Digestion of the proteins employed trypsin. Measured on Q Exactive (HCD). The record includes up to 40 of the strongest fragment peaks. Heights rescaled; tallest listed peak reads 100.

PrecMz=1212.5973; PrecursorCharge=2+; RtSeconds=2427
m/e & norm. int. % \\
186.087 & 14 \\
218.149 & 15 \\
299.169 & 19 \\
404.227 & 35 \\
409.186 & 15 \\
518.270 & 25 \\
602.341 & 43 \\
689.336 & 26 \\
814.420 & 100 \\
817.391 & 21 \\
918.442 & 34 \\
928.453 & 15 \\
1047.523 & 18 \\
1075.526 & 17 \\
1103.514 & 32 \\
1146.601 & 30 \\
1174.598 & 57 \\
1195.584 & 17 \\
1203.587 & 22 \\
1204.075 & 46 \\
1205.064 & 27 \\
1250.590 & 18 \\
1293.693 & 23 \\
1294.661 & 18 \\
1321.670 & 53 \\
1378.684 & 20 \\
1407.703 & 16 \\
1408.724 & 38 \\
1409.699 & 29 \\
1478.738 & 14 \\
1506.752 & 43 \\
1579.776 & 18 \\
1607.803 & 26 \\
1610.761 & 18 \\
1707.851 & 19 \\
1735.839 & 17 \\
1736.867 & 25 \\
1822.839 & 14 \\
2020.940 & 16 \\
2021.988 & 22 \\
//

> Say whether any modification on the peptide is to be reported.
No.

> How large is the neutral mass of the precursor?
2423.180 Da, the result of (m/z minus 1.00728) times 2.

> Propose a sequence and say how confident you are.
{"GQLFRPDNFVFGQTGAGNNWAK": "99%"}

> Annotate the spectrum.
b7 (814.420), b10 (1174.598), b11 (1321.670), prec-17^2 (1204.075), b5 (602.341), b13 (1506.752), y3 (404.227), y9 (918.442), y11 (1103.514), a10 (1146.601), y6 (689.336), b14 (1607.803), y4 (518.270), prec-18^2 (1203.587), y8 (817.391), b12 (1378.684), a16 (1707.851), b3 (299.169), y15 (1610.761), y12 (1250.590), b9 (1075.526), b16 (1735.839), b19 (2020.940), b8 (928.453), y2 (218.149), y14-18 (1478.738), b2 (186.087), y17 (1822.839)

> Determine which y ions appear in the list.
y2, y3, y4, y6, y8, y9, y11, y12, y15 and y17.